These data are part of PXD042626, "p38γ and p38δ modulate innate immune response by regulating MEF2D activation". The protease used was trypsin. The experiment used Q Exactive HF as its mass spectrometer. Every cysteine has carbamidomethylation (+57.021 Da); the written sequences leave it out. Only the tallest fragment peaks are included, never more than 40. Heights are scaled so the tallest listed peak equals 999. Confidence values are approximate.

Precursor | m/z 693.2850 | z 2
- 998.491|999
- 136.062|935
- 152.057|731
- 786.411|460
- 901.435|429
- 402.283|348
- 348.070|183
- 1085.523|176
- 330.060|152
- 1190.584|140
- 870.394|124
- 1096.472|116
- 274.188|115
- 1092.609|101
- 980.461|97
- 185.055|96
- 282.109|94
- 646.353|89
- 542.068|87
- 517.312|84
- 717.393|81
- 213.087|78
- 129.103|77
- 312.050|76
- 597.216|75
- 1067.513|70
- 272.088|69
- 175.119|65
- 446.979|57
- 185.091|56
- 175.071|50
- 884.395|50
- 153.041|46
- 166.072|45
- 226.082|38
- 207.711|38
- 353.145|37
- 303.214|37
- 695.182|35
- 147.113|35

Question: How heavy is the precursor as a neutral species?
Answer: M = (m/z − 1.00728) × 2 = 1384.555 Da.

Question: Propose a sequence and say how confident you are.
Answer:
1. DSSPDS(ph)AEDVRK [very high, 99%]

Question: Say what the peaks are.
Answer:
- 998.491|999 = y9-H3PO4
- 136.062|935 = ?
- 152.057|731 = ?
- 786.411|460 = y7-H3PO4
- 901.435|429 = y8-H3PO4
- 402.283|348 = y3
- 348.070|183 = ?
- 1085.523|176 = y10-H3PO4
- 330.060|152 = ?
- 1190.584|140 = ?
- 870.394|124 = ?
- 1096.472|116 = y9
- 274.188|115 = ?
- 1092.609|101 = ?
- 980.461|97 = ?
- 185.055|96 = b2-H2O
- 282.109|94 = ?
- 646.353|89 = y5
- 542.068|87 = ?
- 517.312|84 = y4
- 717.393|81 = y6
- 213.087|78 = internal PD
- 129.103|77 = y1-H2O
- 312.050|76 = ?
- 597.216|75 = ?
- 1067.513|70 = ?
- 272.088|69 = b3-H2O
- 175.119|65 = ?
- 446.979|57 = ?
- 185.091|56 = internal SP
- 175.071|50 = a2
- 884.395|50 = y7
- 153.041|46 = ?
- 166.072|45 = ?
- 226.082|38 = ?
- 207.711|38 = ?
- 353.145|37 = ?
- 303.214|37 = y2
- 695.182|35 = ?
- 147.113|35 = y1

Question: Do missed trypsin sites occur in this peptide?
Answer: Missed cleavages: 1; C-terminal to R11.

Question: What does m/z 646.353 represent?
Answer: Identity of m/z 646.353: y5 - the last 5 residues (EDVRK), charge 1+.

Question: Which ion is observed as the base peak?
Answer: You are looking at y9-H3PO4 at m/z 998.491, which corresponds to the last 9 residues (PDSAEDVRK), charge 1+ after loss of phosphoric acid.

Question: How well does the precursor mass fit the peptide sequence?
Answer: The expected m/z is 693.2827, making the error +3.4 ppm.